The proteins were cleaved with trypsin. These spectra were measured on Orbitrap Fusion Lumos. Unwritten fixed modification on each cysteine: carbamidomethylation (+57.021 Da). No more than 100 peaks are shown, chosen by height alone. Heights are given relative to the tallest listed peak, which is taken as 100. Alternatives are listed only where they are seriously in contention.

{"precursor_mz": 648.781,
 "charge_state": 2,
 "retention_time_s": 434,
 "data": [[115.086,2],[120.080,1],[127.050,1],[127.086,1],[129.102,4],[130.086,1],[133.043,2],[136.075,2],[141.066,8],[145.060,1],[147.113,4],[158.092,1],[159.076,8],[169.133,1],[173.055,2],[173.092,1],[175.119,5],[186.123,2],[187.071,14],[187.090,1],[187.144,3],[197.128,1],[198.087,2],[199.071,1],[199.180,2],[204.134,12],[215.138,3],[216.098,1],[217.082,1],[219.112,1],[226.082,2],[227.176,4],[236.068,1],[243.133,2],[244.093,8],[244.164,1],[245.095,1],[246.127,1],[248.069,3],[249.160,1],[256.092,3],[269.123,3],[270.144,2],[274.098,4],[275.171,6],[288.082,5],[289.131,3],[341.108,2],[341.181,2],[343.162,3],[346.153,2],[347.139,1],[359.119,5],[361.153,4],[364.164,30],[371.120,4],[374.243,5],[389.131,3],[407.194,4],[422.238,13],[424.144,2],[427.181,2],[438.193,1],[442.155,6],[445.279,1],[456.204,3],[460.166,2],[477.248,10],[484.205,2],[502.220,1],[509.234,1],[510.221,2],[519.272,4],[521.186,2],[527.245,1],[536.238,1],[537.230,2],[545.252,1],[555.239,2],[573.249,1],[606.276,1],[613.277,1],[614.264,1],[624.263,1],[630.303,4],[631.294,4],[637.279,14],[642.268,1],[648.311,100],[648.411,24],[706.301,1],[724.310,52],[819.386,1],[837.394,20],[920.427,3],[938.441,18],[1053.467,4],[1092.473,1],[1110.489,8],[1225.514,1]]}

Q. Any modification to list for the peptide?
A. No.

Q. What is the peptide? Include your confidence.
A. ADGDTLSCICGK
Match probability: 0.99
Other possibilities: -

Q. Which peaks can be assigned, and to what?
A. 724.310 y6, 364.164 y3, 837.394 y7, 938.441 y8, 187.071 b2, 637.279 y5, 204.134 y2, 477.248 y4, 1110.489 y10, 244.093 b3, 159.076 a2, 442.155 b5-H2O, 359.119 b4, 288.082 DGD internal, 361.153 LSC internal, 1053.467 y9, 147.113 y1, 129.102 y1-H2O, 920.427 y8-H2O, 248.069 SC internal, 215.138 TL internal, 389.131 DGDT internal, 187.144 TL-CO internal, 346.153 y3-H2O, 173.055 DG internal, 460.166 b5, 341.108 b4-H2O, 186.123 y2-H2O, 133.043 Imm-C(cam), 226.082 b3-H2O, 555.239 b6-H2O, 521.186 SCIC internal, 199.071 DT-H2O internal, 347.139 y3-NH3, 130.086 y1-NH3, 217.082 DT internal, 1225.514 y11, 197.128 TL-H2O internal, 573.249 b6, 706.301 y6-H2O, 216.098 a3, 545.252 a6, 819.386 y7-H2O, 1092.473 y10-H2O, 145.060 DG-CO internal, 642.268 b7-H2O, 245.095 b3 iso1

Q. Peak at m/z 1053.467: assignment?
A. The ion y9 gives the peak at m/z 1053.467; it corresponds to the last 9 residues (DTLSCICGK), charge 1+.